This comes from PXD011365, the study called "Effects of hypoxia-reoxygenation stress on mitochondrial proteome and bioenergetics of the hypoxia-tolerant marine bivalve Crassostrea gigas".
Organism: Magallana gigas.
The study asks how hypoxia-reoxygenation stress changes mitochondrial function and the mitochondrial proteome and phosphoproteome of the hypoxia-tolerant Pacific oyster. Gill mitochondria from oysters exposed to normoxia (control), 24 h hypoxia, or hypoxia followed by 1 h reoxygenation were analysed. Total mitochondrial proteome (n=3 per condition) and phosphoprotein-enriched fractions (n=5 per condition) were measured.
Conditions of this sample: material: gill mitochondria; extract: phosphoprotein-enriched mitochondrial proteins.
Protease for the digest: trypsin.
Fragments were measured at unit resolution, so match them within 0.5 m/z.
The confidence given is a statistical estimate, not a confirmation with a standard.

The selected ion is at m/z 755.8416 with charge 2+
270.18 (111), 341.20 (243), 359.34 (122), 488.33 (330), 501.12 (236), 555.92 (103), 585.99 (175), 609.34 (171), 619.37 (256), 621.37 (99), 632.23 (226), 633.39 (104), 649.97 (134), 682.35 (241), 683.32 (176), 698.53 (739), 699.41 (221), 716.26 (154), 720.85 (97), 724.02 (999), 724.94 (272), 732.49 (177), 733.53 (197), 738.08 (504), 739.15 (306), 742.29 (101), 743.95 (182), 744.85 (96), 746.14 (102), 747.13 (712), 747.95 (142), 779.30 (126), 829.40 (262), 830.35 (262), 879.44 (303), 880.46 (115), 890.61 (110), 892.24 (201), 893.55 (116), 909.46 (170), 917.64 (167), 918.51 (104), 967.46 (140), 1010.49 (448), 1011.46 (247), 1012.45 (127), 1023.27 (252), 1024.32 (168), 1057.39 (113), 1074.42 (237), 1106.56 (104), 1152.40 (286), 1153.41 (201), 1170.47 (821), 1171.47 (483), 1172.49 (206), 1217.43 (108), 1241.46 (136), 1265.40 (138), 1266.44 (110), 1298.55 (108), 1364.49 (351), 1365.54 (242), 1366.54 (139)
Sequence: DPGAC(+57.02)MM(+15.99)LMELVK (prob. 0.98)
Chemical formula: C62H107N15O20S4
Calculated monoisotopic mass: 1509.6700 Da
Error: -0.9 ppm
Neutral mass: 1509.669 Da
Peaks accounted for: 359.34 -> y3 | 488.33 -> y4 | 619.37 -> y5 | 732.49 -> y6 | 879.44 -> y7 | 1010.49 -> y8 | 1170.47 -> y9 | 585.99 -> y9^2+ | 1241.46 -> y10 | 621.37 -> y10^2+ | 1298.55 -> y11 | 649.97 -> y11^2+ | 698.53 -> y12^2+ | 270.18 -> b3 | 501.12 -> b5 | 632.23 -> b6 | 779.30 -> b7 | 892.24 -> b8 | 1023.27 -> b9 | 1152.40 -> b10 | 1265.40 -> b11 | 1364.49 -> b12 | 341.20 -> b4 or y3-H2O | 747.13 -> precursor-H2O^2+ | 633.39 -> b6 M+1 | 880.46 -> y7 M+1 | 1011.46 -> y8 M+1 | 1024.32 -> b9 M+1 | 1153.41 -> b10 M+1 | 1171.47 -> y9 M+1 | 1266.44 -> b11 M+1 | 1365.54 -> b12 M+1